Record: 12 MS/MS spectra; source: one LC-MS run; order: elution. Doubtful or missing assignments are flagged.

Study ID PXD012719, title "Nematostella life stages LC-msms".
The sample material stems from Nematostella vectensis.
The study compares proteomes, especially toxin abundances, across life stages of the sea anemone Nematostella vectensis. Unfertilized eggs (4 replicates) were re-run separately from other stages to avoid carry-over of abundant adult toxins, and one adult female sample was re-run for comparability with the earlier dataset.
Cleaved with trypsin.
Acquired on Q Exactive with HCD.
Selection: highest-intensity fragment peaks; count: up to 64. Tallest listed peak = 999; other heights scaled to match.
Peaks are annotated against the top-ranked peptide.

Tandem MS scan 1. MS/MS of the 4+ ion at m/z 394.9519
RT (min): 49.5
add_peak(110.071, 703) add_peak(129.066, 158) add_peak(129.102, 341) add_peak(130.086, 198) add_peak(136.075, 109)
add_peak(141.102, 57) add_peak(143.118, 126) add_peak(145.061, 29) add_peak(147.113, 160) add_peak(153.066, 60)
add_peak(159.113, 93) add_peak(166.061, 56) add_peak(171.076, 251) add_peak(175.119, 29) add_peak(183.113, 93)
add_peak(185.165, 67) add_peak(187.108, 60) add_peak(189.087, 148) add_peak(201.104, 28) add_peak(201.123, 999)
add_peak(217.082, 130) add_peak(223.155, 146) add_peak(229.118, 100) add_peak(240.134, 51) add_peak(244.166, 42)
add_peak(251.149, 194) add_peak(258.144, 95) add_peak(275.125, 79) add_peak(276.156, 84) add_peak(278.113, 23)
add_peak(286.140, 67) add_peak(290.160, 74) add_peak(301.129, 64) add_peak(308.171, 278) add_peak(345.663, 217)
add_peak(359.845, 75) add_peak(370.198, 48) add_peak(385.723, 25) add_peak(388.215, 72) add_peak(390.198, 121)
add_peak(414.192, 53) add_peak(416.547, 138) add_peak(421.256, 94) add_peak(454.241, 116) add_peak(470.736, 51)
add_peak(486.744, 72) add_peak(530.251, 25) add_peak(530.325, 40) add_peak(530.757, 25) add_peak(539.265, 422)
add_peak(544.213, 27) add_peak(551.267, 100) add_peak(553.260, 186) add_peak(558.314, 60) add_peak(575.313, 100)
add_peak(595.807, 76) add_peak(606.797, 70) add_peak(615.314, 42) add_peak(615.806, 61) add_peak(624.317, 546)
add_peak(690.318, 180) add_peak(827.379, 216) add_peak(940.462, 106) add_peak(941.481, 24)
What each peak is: no ion series assigned
Possible peptides: unknown

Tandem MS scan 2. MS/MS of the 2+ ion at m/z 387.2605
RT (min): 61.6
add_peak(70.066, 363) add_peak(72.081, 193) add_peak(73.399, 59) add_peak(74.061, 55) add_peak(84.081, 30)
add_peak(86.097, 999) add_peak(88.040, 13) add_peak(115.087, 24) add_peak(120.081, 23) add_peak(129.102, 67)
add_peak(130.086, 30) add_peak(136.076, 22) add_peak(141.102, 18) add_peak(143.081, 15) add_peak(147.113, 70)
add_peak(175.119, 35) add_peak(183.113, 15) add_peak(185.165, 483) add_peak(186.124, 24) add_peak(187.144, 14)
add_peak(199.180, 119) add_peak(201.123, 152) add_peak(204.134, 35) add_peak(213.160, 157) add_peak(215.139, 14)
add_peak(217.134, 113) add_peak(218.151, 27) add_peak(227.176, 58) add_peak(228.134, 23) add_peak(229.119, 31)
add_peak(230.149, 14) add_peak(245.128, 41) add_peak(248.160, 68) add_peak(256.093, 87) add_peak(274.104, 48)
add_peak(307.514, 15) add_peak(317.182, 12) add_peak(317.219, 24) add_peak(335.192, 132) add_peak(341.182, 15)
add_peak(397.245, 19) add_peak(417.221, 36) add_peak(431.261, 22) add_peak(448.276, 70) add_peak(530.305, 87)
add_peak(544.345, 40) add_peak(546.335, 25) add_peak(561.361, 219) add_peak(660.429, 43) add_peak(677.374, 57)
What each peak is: imm(V) (72.081) | imm(T) (74.061) | imm(K-NH3) (84.081) | imm(L/I) (86.097) | y1-H2O (129.102) | y1-NH3 (130.086) | y1 (147.113) | LS-H2O internal (183.113) | a2 (185.165) | LL-CO internal (199.180) | LS internal (201.123) | b2 (213.160) | LL internal (227.176) | y2-H2O (230.149) | y2 (248.160) | y3-H2O (317.182) | y3 (335.192) | y4 (448.276) | y5 (561.361) | y6 (660.429)
Possible peptides: {"LVLLSTK": "98%"}

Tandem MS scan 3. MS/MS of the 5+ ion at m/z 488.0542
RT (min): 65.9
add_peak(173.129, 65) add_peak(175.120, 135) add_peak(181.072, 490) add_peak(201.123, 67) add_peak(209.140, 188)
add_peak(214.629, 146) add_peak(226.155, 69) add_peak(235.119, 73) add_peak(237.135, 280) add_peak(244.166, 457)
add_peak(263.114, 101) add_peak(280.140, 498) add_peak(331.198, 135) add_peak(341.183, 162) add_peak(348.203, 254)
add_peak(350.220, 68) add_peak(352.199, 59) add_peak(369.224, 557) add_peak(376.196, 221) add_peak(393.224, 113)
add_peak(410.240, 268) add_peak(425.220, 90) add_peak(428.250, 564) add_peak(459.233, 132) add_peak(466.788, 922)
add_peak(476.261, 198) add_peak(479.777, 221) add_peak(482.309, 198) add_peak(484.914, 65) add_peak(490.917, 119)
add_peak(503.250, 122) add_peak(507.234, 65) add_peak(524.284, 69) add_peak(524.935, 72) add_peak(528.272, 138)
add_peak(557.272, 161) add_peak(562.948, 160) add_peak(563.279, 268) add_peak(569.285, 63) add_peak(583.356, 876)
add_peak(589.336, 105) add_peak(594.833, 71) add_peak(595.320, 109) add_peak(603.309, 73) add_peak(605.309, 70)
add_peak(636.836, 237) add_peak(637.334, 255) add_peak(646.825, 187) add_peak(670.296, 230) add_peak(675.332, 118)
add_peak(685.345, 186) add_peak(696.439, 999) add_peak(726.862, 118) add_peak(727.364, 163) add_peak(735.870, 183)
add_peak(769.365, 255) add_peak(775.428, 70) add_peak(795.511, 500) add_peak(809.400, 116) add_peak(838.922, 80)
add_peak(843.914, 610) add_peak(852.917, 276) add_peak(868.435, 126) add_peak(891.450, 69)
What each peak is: no ion series assigned
Possible peptides: none found

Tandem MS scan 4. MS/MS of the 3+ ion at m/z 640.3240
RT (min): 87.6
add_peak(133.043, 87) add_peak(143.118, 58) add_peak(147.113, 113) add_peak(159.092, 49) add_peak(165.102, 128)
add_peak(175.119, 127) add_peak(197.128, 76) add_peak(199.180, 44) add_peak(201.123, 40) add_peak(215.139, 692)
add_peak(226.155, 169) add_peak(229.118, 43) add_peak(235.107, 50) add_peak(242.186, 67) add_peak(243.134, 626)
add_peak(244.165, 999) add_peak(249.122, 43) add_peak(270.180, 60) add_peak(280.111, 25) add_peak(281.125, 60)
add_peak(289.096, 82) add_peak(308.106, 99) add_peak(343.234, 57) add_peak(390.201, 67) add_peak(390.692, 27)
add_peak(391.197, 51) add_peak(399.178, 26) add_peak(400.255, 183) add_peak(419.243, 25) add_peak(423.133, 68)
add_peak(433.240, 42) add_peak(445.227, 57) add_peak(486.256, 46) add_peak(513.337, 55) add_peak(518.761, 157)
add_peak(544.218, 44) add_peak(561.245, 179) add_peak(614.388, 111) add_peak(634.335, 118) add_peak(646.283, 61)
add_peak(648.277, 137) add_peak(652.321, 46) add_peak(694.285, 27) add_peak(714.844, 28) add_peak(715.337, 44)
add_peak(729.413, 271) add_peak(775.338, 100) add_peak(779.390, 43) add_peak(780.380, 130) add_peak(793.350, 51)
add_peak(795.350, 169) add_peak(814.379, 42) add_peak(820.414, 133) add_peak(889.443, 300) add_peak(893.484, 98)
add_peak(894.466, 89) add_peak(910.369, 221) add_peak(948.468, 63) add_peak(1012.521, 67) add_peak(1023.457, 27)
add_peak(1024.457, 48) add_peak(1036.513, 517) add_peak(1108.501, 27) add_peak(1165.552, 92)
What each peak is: no ion series assigned
Possible peptides: not identified

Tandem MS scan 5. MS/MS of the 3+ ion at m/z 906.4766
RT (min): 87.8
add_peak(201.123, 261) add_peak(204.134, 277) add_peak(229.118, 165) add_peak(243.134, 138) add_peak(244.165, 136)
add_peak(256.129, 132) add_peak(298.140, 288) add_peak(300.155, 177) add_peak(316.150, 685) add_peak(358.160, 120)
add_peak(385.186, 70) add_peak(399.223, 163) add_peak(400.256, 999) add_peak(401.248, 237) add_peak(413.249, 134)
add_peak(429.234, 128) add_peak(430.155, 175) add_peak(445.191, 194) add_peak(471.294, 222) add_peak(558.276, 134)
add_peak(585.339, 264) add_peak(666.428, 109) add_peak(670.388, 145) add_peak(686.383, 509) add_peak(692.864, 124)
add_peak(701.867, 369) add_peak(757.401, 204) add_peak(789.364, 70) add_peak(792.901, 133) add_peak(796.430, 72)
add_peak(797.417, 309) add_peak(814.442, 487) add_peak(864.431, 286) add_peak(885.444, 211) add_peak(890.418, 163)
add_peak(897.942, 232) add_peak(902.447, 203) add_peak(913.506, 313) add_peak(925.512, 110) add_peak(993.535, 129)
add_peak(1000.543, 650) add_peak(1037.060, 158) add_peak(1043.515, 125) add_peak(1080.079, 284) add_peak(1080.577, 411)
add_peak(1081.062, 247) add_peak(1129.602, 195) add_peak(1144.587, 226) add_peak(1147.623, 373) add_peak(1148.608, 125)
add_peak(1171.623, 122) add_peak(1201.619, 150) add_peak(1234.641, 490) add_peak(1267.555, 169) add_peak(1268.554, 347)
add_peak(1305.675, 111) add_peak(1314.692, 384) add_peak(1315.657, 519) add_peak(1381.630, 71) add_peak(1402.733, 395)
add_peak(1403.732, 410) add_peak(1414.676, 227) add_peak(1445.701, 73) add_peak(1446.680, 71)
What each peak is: no ion series assigned
Possible peptides: unidentified

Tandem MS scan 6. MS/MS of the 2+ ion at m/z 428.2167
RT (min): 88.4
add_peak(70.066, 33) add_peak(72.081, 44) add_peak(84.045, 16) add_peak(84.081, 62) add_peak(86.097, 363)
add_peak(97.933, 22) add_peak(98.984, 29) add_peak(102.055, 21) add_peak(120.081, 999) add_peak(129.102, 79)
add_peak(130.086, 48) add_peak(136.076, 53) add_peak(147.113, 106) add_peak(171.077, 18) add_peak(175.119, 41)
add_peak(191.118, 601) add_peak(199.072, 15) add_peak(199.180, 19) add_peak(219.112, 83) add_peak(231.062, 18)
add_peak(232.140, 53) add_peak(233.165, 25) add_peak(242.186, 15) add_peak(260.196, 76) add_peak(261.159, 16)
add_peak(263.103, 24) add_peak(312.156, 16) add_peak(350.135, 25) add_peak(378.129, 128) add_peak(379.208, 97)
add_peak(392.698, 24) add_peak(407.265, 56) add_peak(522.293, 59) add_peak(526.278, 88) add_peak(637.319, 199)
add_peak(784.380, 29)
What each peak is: imm(V) (72.081) | imm(E-H2O) (84.045) | imm(K-NH3) (84.081) | imm(E) (102.055) | imm(F) (120.081) | y1-H2O (129.102) | y1-NH3 (130.086) | y1 (147.113) | a2 (191.118) | b2 (219.112) | DF internal (263.103) | y6^2+ (392.698) | y5 (637.319) | y6 (784.380)
Possible peptides: {"AFEDFVK": "25%"}

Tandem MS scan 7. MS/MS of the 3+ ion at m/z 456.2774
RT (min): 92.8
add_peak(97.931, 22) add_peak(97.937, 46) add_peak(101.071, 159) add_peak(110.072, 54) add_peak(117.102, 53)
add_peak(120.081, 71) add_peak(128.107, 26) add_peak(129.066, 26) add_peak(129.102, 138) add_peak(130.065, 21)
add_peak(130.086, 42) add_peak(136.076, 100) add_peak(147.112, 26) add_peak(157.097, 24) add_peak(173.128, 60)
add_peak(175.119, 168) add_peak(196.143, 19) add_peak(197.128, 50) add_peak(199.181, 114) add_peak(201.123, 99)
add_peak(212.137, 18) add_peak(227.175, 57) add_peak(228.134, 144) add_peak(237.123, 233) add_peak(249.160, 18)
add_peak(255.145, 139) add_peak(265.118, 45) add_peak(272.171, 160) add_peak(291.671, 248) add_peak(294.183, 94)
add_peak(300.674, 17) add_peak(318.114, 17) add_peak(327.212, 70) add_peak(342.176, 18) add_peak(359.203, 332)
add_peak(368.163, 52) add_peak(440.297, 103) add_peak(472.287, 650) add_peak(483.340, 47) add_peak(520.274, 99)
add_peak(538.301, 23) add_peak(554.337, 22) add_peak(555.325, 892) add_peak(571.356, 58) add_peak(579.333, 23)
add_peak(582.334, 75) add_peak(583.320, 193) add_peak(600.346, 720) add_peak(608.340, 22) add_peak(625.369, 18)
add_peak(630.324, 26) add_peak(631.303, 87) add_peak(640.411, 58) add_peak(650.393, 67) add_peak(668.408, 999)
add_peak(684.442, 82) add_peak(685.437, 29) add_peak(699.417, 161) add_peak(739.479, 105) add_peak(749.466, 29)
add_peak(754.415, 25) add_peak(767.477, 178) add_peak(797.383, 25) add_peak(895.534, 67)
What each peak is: no ion series assigned
Possible peptides: none found

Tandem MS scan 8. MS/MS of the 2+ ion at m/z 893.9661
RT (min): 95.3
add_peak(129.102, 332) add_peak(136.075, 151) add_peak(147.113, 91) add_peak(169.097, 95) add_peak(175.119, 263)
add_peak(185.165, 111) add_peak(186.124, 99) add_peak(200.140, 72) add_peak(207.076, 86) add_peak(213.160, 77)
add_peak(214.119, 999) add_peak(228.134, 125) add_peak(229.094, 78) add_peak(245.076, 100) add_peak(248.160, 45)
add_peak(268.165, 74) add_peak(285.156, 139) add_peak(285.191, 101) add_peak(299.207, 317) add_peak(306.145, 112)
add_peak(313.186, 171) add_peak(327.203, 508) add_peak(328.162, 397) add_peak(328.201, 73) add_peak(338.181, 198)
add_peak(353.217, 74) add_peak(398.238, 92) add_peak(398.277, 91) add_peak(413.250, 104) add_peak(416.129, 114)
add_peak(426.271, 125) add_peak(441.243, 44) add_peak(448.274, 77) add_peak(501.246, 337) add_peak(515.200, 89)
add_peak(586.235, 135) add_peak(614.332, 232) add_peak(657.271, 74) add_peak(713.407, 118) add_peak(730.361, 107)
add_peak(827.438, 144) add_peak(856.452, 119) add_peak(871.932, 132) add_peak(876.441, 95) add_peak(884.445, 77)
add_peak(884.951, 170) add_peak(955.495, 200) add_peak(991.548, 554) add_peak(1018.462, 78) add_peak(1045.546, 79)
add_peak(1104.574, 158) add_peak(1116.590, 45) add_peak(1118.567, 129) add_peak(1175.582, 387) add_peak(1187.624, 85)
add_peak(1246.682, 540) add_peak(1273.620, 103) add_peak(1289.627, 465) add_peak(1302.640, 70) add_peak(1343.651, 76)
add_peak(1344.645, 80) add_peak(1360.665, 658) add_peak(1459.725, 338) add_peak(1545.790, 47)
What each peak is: imm(Y) (136.075) | y1 (175.119) | VI-CO internal (185.165) | a3 (186.124) | VI internal (213.160) | b3 (214.119) | VAN internal (285.156) | a4 (299.207) | b4 (327.203) | y2 (338.181) | IVAN internal (398.238) | a5 (398.277) | b5 (426.271) | y3 (501.246) | y4 (614.332) | y5 (713.407) | y12^2+ (730.361) | y6 (827.438) | y15-NH3^2+ (856.452) | parent-NH3^2+ (884.951) | y7 (955.495) | y8 (1118.567) | y9 (1175.582) | y10 (1289.627) | y11-NH3 (1343.651) | y11-NH3 isotope (1344.645) | y11 (1360.665) | y12 (1459.725)
Possible peptides: {"GGVIVANGYQNVIYYR at M+1": "90%"}

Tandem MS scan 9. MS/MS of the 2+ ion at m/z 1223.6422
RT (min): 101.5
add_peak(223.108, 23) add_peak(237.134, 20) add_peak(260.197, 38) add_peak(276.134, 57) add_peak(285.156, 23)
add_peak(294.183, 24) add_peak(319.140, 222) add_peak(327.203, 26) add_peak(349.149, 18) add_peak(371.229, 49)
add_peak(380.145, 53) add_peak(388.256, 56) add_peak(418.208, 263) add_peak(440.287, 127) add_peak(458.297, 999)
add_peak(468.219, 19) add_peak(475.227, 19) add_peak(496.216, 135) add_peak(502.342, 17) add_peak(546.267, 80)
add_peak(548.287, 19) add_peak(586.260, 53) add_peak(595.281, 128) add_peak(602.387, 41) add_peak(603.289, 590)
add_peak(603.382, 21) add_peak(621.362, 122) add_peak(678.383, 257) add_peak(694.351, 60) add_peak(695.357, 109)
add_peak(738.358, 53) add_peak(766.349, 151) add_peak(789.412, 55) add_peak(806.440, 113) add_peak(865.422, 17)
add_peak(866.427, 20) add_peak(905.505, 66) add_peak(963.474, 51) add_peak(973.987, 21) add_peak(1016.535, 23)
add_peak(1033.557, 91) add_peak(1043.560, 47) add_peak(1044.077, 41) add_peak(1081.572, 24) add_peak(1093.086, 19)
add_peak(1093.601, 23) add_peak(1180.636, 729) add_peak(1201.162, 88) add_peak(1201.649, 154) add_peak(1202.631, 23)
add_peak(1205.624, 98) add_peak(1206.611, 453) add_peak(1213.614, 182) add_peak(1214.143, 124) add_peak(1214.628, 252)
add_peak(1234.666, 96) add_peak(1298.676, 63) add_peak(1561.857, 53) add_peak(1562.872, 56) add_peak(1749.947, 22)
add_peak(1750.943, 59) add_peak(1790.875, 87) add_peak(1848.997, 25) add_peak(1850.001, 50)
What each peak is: no ion series assigned
Possible peptides: no peptide assigned

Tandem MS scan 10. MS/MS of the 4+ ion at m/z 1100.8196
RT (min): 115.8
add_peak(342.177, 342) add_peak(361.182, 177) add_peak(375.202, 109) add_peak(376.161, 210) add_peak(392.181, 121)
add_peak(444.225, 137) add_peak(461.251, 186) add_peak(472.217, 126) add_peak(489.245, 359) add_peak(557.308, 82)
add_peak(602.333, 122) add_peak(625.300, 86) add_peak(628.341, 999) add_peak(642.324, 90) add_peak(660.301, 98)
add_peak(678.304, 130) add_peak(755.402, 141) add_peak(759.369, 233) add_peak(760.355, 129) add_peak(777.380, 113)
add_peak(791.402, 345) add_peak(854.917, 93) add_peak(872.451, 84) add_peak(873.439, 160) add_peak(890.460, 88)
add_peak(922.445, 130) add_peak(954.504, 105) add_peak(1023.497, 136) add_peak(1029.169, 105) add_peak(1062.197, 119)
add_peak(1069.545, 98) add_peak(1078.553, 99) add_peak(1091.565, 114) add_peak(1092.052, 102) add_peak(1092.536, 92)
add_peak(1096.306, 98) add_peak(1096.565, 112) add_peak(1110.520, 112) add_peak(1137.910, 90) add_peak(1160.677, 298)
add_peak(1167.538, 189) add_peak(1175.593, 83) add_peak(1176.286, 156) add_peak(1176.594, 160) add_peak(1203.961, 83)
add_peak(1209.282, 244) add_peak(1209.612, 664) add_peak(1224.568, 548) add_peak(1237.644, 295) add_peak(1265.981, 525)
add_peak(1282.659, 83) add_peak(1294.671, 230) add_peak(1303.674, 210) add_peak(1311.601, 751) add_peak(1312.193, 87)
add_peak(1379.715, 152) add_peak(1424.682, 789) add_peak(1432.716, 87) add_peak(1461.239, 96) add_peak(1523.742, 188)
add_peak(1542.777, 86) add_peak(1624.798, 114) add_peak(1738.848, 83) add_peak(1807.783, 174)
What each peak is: no ion series assigned
Possible peptides: unknown

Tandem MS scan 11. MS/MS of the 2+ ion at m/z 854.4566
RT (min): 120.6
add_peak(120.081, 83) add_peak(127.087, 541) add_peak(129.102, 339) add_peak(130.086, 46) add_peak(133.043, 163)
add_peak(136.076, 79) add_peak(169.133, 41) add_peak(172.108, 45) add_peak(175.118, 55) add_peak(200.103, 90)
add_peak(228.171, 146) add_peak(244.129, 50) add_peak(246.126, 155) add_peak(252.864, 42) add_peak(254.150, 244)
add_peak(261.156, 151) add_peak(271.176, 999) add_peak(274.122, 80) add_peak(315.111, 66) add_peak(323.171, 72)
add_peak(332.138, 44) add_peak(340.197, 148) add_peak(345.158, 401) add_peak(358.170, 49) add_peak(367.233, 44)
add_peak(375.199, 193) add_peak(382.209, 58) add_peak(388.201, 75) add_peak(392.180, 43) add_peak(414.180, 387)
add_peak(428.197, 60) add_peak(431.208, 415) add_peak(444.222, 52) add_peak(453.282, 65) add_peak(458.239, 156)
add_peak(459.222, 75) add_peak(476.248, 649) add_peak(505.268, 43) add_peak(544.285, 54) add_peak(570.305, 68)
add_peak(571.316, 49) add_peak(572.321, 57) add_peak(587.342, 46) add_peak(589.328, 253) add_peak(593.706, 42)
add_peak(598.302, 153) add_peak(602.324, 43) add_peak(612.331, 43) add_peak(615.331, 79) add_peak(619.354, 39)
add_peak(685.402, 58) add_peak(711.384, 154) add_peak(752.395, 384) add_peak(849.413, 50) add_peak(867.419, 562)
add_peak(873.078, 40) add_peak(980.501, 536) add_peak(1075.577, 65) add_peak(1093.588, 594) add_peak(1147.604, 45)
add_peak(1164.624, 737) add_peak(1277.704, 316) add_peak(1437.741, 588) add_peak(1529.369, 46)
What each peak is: no ion series assigned
Possible peptides: unknown

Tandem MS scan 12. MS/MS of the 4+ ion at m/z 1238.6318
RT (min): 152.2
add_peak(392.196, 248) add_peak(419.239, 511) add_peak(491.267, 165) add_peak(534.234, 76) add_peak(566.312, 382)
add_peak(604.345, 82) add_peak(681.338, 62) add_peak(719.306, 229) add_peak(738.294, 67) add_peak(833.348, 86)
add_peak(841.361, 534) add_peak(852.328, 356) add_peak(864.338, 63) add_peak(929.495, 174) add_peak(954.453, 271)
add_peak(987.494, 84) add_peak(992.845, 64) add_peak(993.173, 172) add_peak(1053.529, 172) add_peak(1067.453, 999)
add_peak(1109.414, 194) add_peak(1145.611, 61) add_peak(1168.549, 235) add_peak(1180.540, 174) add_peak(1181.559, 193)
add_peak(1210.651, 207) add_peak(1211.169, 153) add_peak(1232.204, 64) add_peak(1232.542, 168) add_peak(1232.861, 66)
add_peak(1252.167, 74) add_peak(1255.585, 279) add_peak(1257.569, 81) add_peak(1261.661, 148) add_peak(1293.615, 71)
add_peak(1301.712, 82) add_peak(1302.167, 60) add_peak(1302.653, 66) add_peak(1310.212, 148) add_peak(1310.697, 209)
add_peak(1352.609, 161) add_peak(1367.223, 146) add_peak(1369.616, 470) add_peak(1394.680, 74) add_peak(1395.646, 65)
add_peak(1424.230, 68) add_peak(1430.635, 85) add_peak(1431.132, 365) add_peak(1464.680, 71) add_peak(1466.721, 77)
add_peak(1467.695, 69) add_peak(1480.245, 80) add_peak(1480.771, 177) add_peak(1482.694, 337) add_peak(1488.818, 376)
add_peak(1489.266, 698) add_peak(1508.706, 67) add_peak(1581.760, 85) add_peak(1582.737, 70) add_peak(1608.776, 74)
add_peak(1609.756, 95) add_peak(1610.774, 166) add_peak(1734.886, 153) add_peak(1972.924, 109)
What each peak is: no ion series assigned
Possible peptides: none found